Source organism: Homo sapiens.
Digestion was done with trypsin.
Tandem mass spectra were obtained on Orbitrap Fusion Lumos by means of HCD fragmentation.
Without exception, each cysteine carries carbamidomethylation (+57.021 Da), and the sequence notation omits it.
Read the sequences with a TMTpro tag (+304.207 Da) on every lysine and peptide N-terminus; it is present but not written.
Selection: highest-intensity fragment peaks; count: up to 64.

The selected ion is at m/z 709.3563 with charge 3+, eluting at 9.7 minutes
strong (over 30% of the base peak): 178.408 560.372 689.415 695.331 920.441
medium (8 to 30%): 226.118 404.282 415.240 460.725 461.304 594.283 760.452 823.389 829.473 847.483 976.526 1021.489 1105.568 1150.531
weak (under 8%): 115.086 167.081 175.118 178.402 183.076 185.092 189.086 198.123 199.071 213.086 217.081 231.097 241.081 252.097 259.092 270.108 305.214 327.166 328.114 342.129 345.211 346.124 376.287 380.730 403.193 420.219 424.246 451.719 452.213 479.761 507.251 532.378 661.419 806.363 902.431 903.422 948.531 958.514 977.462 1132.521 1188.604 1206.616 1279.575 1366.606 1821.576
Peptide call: VGVEASEETPQTSSSSAR (prob. 99%)
Modifications: only the fixed ones
Formula: C80[13C]7H145N23[15N]2O36
Monoisotopic mass: 2125.0460 Da
Intensity explained: 83%
Source protein: GRB10-interacting GYF protein 2 (GIGYF2, Q6Y7W6)
Position in protein: 362-379
Organism: Homo sapiens
Ion assignments: 920.441 -> y9, 689.415 -> b4, 695.331 -> y7, 560.372 -> b3, 760.452 -> b5, 461.304 -> b2, 460.725 -> y9++, 823.389 -> y8, 829.473 -> b6-H2O, 404.282 -> b1, 1021.489 -> y10, 594.283 -> y6, 1105.568 -> b8, 976.526 -> b7, 847.483 -> b6, 226.118 -> int(PQ), 1150.531 -> y11, 217.081 -> int(SE), 451.719 -> y9-H2O++, 199.071 -> int(SE-H2O), 1206.616 -> b9, 213.086 -> int(ET-H2O), 507.251 -> y5, 452.213 -> y9-NH3++, 902.431 -> y9-H2O, 175.118 -> y1, 806.363 -> y8-NH3, 259.092 -> int(EE), 1132.521 -> y11-H2O, 346.124 -> int(SEE), 903.422 -> y9-NH3, 420.219 -> y4, 532.378 -> a3, 327.166 -> int(TPQ), 189.086 -> int(TS), 958.514 -> b7-H2O, 198.123 -> int(PQ-CO), 241.081 -> int(EE-H2O), 1188.604 -> b9-H2O, 661.419 -> a4, 403.193 -> y4-NH3, 948.531 -> a7, 1366.606 -> y13, 376.287 -> a1, 1279.575 -> y12, 305.214 -> intact tag, 231.097 -> int(ET), 328.114 -> int(SEE-H2O)